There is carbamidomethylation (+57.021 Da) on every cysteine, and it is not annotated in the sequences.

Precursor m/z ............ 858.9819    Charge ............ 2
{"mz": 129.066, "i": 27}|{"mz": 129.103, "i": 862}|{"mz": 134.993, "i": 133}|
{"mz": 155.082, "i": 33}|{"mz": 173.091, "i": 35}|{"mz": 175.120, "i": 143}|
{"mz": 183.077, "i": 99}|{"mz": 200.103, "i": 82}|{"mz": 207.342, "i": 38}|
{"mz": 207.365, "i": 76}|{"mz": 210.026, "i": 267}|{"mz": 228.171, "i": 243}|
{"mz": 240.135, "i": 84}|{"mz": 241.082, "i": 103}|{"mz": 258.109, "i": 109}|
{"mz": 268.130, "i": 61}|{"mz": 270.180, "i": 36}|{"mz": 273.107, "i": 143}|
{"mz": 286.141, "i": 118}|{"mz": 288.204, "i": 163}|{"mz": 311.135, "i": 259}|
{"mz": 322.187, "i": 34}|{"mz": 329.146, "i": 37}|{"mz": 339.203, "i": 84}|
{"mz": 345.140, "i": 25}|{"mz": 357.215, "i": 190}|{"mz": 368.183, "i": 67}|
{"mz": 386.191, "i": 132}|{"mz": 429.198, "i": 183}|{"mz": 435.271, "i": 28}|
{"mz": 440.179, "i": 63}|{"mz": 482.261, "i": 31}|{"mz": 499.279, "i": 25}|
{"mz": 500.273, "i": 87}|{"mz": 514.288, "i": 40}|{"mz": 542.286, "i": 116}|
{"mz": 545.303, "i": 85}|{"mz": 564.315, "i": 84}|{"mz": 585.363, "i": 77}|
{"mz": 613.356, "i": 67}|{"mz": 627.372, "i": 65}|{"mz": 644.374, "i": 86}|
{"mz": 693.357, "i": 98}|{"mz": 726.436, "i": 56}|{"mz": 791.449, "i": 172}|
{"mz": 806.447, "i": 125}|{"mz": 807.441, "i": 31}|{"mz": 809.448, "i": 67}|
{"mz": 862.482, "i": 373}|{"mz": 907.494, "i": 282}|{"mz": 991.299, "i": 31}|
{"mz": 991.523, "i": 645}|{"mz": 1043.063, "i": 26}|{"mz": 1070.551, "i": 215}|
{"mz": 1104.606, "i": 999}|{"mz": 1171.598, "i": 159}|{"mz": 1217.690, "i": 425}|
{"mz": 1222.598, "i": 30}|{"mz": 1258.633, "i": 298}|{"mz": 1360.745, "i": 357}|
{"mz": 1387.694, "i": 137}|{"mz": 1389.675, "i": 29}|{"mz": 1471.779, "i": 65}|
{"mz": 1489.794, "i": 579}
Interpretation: VKEE(+14.02)IIEAFVQELR - 90%
Modifications: methylation on E4 | Monoisotopic mass: 1715.9458 Da | Intensity explained: 56% | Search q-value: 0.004 | Protein match: Vasodilator-stimulated phosphoprotein (VASP, P50552) | Protein positions: 362-375 | Precursor neutral mass: 1715.949 Da | Order not fixed by the main ion series: Q11-E12
Assigned peaks:
{"mz": 129.066, "i": 27} [none]|{"mz": 129.103, "i": 862} [none]|{"mz": 134.993, "i": 133} [none]|
{"mz": 155.082, "i": 33} [none]|{"mz": 173.091, "i": 35} [none]|{"mz": 175.120, "i": 143} [y1]|
{"mz": 183.077, "i": 99} [none]|{"mz": 200.103, "i": 82} [none]|{"mz": 207.342, "i": 38} [none]|
{"mz": 207.365, "i": 76} [none]|{"mz": 210.026, "i": 267} [none]|{"mz": 228.171, "i": 243} [b2]|
{"mz": 240.135, "i": 84} [none]|{"mz": 241.082, "i": 103} [none]|{"mz": 258.109, "i": 109} [int(QE)]|
{"mz": 268.130, "i": 61} [none]|{"mz": 270.180, "i": 36} [none]|{"mz": 273.107, "i": 143} [int(EE(+14.02))]|
{"mz": 286.141, "i": 118} [none]|{"mz": 288.204, "i": 163} [y2]|{"mz": 311.135, "i": 259} [none]|
{"mz": 322.187, "i": 34} [none]|{"mz": 329.146, "i": 37} [none]|{"mz": 339.203, "i": 84} [b3-H2O]|
{"mz": 345.140, "i": 25} [none]|{"mz": 357.215, "i": 190} [b3]|{"mz": 368.183, "i": 67} [int(EE(+14.02)I-H2O)]|
{"mz": 386.191, "i": 132} [int(EE(+14.02)I)]|{"mz": 429.198, "i": 183} [none]|{"mz": 435.271, "i": 28} [none]|
{"mz": 440.179, "i": 63} [none]|{"mz": 482.261, "i": 31} [b4-H2O]|{"mz": 499.279, "i": 25} [int(EE(+14.02)II)]|
{"mz": 500.273, "i": 87} [b4]|{"mz": 514.288, "i": 40} [int(KEE(+14.02)I)]|{"mz": 542.286, "i": 116} [none]|
{"mz": 545.303, "i": 85} [y4]|{"mz": 564.315, "i": 84} [none]|{"mz": 585.363, "i": 77} [a5]|
{"mz": 613.356, "i": 67} [b5]|{"mz": 627.372, "i": 65} [none]|{"mz": 644.374, "i": 86} [y5]|
{"mz": 693.357, "i": 98} [none]|{"mz": 726.436, "i": 56} [b6]|{"mz": 791.449, "i": 172} [y6]|
{"mz": 806.447, "i": 125} [none]|{"mz": 807.441, "i": 31} [none]|{"mz": 809.448, "i": 67} [y13++]|
{"mz": 862.482, "i": 373} [y7]|{"mz": 907.494, "i": 282} [none]|{"mz": 991.299, "i": 31} [none]|
{"mz": 991.523, "i": 645} [y8]|{"mz": 1043.063, "i": 26} [none]|{"mz": 1070.551, "i": 215} [none]|
{"mz": 1104.606, "i": 999} [y9]|{"mz": 1171.598, "i": 159} [none]|{"mz": 1217.690, "i": 425} [y10]|
{"mz": 1222.598, "i": 30} [none]|{"mz": 1258.633, "i": 298} [none]|{"mz": 1360.745, "i": 357} [y11]|
{"mz": 1387.694, "i": 137} [none]|{"mz": 1389.675, "i": 29} [none]|{"mz": 1471.779, "i": 65} [y12-H2O]|
{"mz": 1489.794, "i": 579} [y12]

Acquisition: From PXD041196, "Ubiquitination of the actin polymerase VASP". Origin (species): Homo sapiens. Myc-VASP immunoprecipitated from HEK293 cells, SDS-PAGE band excised, reduced, alkylated, in-gel digested with ArgC or trypsin, C18 desalted; Easy nLC 1200 with PepMap C18, 45 min gradient, Q Exactive HF DDA top15 HCD. The sample: strain: HEK293; material: immunoprecipitated Myc-VASP gel band; genotype: overexpression of Myc-tagged human VASP; treatment: MG-132; dose: 10 µM; time: 1 h; extract: Myc immunoprecipitation. Digestion: trypsin. MS/MS on Q Exactive HF, fragmentation by HCD.